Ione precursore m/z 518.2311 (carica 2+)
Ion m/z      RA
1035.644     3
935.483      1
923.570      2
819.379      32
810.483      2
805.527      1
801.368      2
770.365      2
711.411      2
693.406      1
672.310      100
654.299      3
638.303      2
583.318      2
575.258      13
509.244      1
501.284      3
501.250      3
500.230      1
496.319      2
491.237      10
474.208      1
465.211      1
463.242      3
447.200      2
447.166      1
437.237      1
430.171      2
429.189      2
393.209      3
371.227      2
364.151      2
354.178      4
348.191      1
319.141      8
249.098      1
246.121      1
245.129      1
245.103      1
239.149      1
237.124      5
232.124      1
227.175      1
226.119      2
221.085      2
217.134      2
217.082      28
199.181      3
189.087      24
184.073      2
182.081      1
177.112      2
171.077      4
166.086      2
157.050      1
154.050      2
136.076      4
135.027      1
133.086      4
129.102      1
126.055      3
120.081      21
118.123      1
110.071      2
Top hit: SEFPGAQHY
Estimated probability: 99%
Formula: C47H62N12O15; Share of listed intensity explained: 74%; Bonds covered: 6 of 8; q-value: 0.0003; Organism: Homo sapiens; Order taken from the database: S1-E2, G5-A6
Assignments: 110.071 (imm(H)) | 120.081 (imm(F)) | 136.076 (imm(Y)) | 182.081 (y(1)) | 189.087 (a(2)) | 217.082 (b(2)) | 217.134 (int. FP-CO) | 226.119 (int. PGA) | 245.129 (int. FP) | 319.141 (y(2)) | 354.178 (int. PGAQ) | 364.151 (b(3)) | 429.189 (y(3)-H2O) | 430.171 (y(3)-NH3) | 447.200 (y(3)) | 491.237 (int. PGAQH) | 575.258 (y(5)) | 672.310 (y(6)) | 819.379 (y(7))
Likely co-fragmented peptide: ILVKHLTNV [z=2] - 227.175 (b(2)) | 583.318 (y(5)) | 711.411 (y(6)) | 805.527 (b(7)) | 810.483 (y(7)) | 923.570 (y(8))

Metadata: The sample was sourced from Homo sapiens. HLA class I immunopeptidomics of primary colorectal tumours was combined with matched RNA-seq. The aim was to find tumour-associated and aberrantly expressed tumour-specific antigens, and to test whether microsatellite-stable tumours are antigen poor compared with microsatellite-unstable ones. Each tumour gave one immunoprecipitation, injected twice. Recorded for this sample: material: primary tumor tissue (rectum); clinical group: rectum adenocarcinoma; extract: HLA class I peptides (W6/32 immunoprecipitation). No protease was added before measurement. Run on Orbitrap Ascend.